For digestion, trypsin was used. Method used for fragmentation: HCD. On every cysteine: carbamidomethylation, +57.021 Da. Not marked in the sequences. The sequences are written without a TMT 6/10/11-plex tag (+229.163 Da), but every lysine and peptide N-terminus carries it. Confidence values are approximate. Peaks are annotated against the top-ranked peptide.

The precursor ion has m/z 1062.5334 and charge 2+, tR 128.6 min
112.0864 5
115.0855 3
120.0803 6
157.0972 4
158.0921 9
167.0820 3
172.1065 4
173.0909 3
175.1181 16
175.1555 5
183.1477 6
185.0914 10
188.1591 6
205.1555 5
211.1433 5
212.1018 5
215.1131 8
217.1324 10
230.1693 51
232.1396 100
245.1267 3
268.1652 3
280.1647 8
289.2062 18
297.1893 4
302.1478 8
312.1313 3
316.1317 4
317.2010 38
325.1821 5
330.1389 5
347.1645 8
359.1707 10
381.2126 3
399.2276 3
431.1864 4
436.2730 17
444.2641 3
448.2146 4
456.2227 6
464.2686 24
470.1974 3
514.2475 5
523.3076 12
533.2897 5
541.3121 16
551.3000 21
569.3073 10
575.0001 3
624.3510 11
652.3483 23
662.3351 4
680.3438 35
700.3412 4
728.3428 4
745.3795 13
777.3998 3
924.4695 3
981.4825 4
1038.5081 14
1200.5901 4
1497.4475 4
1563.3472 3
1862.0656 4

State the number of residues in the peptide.
Residue count: 18.

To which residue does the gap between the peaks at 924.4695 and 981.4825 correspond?
The residue matching the gap of 57.0130 is glycine (G), residue mass 57.0215.

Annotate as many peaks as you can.
* 175.1181 = y1 +R
* 232.1396 = y2 +G
* 347.1645 = y3 +D
* 448.2146 = y4 +T
* 745.3795 = y7 +PSI
* 1200.5901 = y12
* 317.2010 = b1 +S
* 464.2686 = b2 +F
* 551.3000 = b3 +S
* 680.3438 = b4 +E
* 777.3998 = b5 +P
* 924.4695 = b6 +F
* 981.4825 = b7 +G
* 1038.5081 = b8 +G
* 158.0921 = y1-NH3
* 215.1131 = y2-NH3
* 330.1389 = y3-NH3
* 431.1864 = y4-NH3
* 533.2897 = b3-H2O
* 662.3351 = b4-H2O
* 289.2062 = a1
* 436.2730 = a2
* 523.3076 = a3
* 652.3483 = a4
* 157.0972 = internal-PS-CO
* 167.0820 = internal-PS-H2O
* 183.1477 = internal-PL-CO
* 185.0914 = internal-PS
* 211.1433 = internal-PL
* 212.1018 = internal-GGP
* 217.1324 = internal-PF-CO
* 245.1267 = internal-PF
* 268.1652 = internal-GPL
* 302.1478 = internal-PFG
* 316.1317 = internal-MPS
* 325.1821 = internal-GGPL
* 359.1707 = internal-PFGG
* 399.2276 = internal-PSIT
* 456.2227 = internal-PFGGP
* 514.2475 = internal-PSITD
* 569.3073 = internal-PFGGPL
* 112.0864 = Imm-R-NH3
* 120.0803 = Imm-F
* 230.1693 = whole tag

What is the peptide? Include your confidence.
SFSEPFGGPLMPSITDGR (0.99)

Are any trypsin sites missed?
There are none.